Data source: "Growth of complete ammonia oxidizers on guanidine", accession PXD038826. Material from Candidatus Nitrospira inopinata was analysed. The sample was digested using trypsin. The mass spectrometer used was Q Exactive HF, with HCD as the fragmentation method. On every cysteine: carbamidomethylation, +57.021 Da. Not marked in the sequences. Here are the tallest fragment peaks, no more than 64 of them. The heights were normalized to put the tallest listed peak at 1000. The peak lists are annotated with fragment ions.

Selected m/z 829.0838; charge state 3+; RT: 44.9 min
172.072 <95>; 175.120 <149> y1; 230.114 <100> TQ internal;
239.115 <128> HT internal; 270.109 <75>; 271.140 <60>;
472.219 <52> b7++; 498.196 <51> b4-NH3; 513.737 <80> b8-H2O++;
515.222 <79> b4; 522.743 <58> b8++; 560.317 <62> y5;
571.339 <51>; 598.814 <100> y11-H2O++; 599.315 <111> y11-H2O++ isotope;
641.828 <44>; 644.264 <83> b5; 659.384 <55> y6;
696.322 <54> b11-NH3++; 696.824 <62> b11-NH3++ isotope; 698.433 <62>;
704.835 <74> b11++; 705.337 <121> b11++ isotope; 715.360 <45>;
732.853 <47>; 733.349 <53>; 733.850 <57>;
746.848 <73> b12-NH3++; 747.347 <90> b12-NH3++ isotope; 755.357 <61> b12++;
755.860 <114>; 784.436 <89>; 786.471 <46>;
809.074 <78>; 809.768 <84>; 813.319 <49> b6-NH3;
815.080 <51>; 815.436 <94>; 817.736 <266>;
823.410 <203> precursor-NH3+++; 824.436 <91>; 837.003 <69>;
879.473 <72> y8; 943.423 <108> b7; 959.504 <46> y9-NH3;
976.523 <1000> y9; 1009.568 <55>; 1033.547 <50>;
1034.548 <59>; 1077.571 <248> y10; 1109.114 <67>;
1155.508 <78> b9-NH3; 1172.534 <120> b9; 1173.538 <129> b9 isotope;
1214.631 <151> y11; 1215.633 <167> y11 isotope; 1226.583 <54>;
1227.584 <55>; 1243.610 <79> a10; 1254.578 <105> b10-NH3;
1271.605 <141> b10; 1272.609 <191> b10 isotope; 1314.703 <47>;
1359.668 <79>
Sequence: (+43.01)-RAEDEWITQVHTPGYVASLNR
Confidence: likely
Competing matches: none close